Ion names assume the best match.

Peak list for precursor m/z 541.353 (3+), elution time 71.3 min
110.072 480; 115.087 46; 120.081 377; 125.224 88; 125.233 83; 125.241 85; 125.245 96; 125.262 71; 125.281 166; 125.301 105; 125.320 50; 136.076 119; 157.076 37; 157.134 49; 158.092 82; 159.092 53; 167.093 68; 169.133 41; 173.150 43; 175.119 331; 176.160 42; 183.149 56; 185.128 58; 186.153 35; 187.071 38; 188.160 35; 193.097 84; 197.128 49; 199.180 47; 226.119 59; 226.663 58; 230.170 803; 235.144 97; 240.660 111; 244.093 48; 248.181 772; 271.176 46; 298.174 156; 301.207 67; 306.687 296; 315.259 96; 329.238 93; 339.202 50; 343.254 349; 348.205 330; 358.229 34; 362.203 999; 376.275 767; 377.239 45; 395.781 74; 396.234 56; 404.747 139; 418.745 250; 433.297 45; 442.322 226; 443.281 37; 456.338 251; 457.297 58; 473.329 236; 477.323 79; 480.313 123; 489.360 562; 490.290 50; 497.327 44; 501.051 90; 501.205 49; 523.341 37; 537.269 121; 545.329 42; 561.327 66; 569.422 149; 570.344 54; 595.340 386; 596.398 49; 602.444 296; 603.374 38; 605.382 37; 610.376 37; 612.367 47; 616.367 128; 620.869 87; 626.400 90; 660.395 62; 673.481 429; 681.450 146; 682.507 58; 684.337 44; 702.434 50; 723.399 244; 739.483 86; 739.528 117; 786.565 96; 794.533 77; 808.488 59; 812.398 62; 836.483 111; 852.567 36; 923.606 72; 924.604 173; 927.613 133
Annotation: 110.072 (imm H) | 230.170 (intact tag) | 240.660 (b2++) | 298.174 (b3++) | 315.259 (a1) | 343.254 (b1) | 362.203 (b4++) | 376.275 (y1) | 418.745 (b5++) | 480.313 (b2) | 489.360 (y2) | 595.340 (b3) | 602.444 (y3) | 673.481 (y4) | 723.399 (b4) | 786.565 (y5) | 808.488 (a5) | 836.483 (b5)
Top hit: [TMT6plex]-LHDQLIALLK[TMT6plex]
Confidence: 99%
Chemical formula: C70[13C]8H134N16[15N]2O18 | Monoisotopic mass: 1621.0333 Da | Matched intensity: 44% | Protein's organism: Gadus morhua | Precursor neutral mass: 1621.037 Da

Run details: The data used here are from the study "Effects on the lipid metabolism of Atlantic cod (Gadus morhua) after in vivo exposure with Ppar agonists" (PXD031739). Source organism: Gadus morhua. The peptides come from proteins digested with trypsin. Acquisition details: instrument Q Exactive, fragmentation HCD.